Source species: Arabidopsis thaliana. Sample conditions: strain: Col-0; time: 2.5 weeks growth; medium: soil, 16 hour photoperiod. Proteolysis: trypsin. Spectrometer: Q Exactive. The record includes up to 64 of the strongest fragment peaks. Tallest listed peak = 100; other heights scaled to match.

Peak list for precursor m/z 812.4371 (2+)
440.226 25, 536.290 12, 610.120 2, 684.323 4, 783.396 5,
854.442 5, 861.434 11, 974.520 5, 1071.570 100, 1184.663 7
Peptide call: IYYLPLSEEQVAAK
Estimated confidence: 0.90
Could also be: nothing close
Mods: none
Calculated mass: 1622.8556 Da
Share of listed intensity explained: 93%
Backbone bonds with an ion: 4 of 13
Observed mass: 1622.860 Da
Order not shown by the fragments: I1-Y3, S7-K14
Peak labels:
440.226 25 "b3+", 536.290 12 "y10++", 610.120 2 "?", 684.323 4 "int(PLSEEQ)", 783.396 5 "?",
854.442 5 "?", 861.434 11 "y8+", 974.520 5 "y9+", 1071.570 100 "y10+", 1184.663 7 "y11+"